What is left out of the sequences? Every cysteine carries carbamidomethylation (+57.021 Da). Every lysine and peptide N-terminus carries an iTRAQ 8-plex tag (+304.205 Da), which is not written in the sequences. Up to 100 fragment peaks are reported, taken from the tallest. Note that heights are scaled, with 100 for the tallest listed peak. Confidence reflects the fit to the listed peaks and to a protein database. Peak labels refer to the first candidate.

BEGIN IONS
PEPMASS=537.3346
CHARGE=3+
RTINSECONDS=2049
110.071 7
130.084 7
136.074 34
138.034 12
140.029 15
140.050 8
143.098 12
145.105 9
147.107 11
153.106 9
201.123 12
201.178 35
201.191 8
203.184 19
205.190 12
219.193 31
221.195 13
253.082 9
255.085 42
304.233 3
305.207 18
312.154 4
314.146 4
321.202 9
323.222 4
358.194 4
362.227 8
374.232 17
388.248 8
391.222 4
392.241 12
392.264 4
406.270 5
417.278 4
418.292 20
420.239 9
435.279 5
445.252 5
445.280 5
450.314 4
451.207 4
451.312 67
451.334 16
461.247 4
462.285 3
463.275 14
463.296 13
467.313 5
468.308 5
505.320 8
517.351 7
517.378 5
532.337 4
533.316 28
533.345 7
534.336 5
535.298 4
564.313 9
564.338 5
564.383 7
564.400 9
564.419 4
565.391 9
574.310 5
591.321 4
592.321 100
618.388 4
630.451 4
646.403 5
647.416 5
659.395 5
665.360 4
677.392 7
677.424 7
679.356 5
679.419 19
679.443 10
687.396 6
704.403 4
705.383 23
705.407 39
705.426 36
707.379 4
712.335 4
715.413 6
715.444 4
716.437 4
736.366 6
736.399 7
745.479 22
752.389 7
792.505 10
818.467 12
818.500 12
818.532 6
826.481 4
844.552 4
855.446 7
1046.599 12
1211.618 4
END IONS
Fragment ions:
y4-NH3++	388.248
b1	392.241
a2	435.279
y1	451.312
b2	463.275
a3	564.338
y2	564.400
b3-H2O	574.310
b3	592.321
y3	679.419
b4-H2O	687.396
b4	705.407
y4	792.505
b5	818.500
b7	1046.599
Top hit: SAELLLDLK (very high, 99%)
Chemical formula: C59[13C]14H128N16[15N]2O21; Monoisotopic mass: 1608.9912 Da; Matched intensity: 29%; Cleavages seen: 8 of 8; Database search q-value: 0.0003; Stretches of unproven order: none

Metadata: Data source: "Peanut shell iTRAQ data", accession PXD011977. The sample was taken from Arachis hypogaea. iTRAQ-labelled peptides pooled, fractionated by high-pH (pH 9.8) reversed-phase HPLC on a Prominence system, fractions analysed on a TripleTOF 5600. Conditions of this sample: run type: fraction series; material: shell; extract: high-pH reversed-phase peptide fraction; itraq channels: mixed treatment conditions. For digestion, trypsin was used. Spectra from TripleTOF 5600.